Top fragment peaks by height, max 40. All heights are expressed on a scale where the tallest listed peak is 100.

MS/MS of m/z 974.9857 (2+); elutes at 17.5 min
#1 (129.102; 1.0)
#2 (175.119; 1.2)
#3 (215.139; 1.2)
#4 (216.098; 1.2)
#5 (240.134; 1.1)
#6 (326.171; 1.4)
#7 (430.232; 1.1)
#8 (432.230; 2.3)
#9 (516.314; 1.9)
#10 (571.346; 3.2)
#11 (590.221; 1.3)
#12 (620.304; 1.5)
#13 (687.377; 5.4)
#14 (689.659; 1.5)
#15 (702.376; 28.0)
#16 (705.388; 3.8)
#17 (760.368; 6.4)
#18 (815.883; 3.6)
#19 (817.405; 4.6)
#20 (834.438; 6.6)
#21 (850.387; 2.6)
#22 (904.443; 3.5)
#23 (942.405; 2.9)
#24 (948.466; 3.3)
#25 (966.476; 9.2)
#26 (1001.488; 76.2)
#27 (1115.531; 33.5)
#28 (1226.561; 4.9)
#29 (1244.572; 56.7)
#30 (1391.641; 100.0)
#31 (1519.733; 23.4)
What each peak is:
y1 175.12
b2 215.14
internal SQ 216.10
b4 430.23
y4 516.31
b6-H2O 687.38
y6 702.38
b6 705.39
y13++ 760.37
y14-NH3++ 815.88
y7 817.41
b7 834.44
y8 904.44
b8 948.47
precursor-NH3++ 966.48
y9 1001.49
y10 1115.53
y11-H2O 1226.56
y11 1244.57
y12 1391.64
y13 1519.73
Hits:
1) LTSQKFENPSDGEEVLR, probability 99%
Chemical formula: C83H133N23O31; Monoisotopic mass: 1947.9538 Da; Mass error: +1.6 ppm; Backbone bonds with an ion: 11 of 16; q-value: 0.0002; Protein: H(+)-transporting two-sector ATPase (PPAR00522_LOCUS7494, A0A6U0VAK8); Neutral mass: 1947.957 Da

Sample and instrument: Biological source: Polytomella sp. SAG 198.80. Experimental condition: strain: SAG 198.80; material: cells; medium: HBP medium with butyrate (1 gC/L); time: exponential growth phase. The sample was digested using trypsin. The experiment used Q Exactive HF as its mass spectrometer.